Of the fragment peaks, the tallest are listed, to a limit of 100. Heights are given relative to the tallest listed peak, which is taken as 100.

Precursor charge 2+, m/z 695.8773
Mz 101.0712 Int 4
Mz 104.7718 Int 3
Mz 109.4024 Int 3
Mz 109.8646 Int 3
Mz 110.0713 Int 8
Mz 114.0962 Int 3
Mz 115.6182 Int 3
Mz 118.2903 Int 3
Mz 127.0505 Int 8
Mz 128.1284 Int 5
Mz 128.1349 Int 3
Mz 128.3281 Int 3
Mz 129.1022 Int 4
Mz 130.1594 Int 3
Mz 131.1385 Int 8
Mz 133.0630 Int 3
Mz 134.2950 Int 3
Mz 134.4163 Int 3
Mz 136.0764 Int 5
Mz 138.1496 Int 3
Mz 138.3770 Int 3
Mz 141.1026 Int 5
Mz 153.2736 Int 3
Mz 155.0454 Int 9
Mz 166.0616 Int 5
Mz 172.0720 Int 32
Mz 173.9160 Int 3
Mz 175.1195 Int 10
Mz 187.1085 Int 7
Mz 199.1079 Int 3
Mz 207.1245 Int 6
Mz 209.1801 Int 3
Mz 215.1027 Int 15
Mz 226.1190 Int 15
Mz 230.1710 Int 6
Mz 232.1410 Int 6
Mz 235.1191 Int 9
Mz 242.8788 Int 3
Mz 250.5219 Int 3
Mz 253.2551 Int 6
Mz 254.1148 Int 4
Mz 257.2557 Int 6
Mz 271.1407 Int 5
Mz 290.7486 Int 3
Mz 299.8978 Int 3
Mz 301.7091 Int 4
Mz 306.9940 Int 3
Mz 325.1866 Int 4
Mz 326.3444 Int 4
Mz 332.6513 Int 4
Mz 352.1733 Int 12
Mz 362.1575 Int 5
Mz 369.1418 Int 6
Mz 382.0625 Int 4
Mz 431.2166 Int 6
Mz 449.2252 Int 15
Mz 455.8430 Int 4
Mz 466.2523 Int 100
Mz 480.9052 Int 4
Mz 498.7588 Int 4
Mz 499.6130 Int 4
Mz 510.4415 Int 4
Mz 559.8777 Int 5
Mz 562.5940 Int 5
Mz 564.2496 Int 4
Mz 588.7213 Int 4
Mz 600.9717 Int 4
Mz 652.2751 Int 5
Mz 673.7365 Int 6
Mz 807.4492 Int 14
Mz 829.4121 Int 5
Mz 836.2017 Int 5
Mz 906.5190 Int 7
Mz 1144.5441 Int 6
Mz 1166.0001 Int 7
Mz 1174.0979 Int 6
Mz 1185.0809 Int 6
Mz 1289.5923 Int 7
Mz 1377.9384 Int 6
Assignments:
  175.1195 y1
  232.1410 y2
  466.2523 y4
  807.4492 y7
  906.5190 y8
  172.0720 b2
  271.1407 b3
  352.1733 y3-NH3
  449.2252 y4-NH3
  564.2496 y5-NH3
  155.0454 b2-NH3
  254.1148 b3-NH3
  369.1418 b4-NH3
  187.1085 internal VD-CO
  207.1245 internal PH-CO
  215.1027 internal VD
  235.1191 internal PH
  110.0713 H immonium
Peptide call: GNVDVVILDPHGR 0.99
PTMs: none
Share of listed intensity explained: 50%
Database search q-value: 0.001
Taxon: Mytilus galloprovincialis
Neutral mass: 1389.740 Da

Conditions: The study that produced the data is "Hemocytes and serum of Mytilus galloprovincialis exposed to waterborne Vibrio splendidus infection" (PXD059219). Source organism: Mytilus galloprovincialis. The sample: run type: fraction series; material: hemocytes; tmt mix: 5 control and 5 Vibrio splendidus infected pools; fraction: high pH fraction 2. Digestion enzyme: trypsin. The peptides were measured on LTQ Orbitrap Elite.